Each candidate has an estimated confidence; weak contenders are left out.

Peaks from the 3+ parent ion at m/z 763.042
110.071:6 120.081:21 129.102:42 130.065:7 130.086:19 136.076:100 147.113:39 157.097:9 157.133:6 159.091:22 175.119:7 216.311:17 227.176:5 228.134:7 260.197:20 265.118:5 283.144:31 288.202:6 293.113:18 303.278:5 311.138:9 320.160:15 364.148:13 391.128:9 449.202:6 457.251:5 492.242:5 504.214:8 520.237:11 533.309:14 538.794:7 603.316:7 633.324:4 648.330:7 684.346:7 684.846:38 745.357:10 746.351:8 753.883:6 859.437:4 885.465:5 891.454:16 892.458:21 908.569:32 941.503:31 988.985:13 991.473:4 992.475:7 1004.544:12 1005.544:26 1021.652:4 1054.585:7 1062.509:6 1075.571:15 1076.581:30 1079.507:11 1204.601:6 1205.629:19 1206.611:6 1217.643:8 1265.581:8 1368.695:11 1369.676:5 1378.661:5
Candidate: YFSEFTGTHYIPNAELEIR
Conf.: high, 90%
Modifications: none
Explained intensity: 28%
Cleavages seen: 6 of 18
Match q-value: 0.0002
Assignments:
175.119,y1 +R
288.202,y2 +I
941.503,y8
1054.585,y9 +I
1217.643,y10 +Y
988.985,y17^2+
311.138,b2 +YF
283.144,a2
364.148,internal FSE
110.071,imm(H)
120.081,imm(F)
136.076,imm(Y)

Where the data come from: Sample source (organism): Homo sapiens. Recorded for this sample: material: brain tissue; clinical group: idiopathic Parkinson's disease. Proteins were digested with trypsin. Precursors were fragmented using HCD; instrument: Q Exactive HF.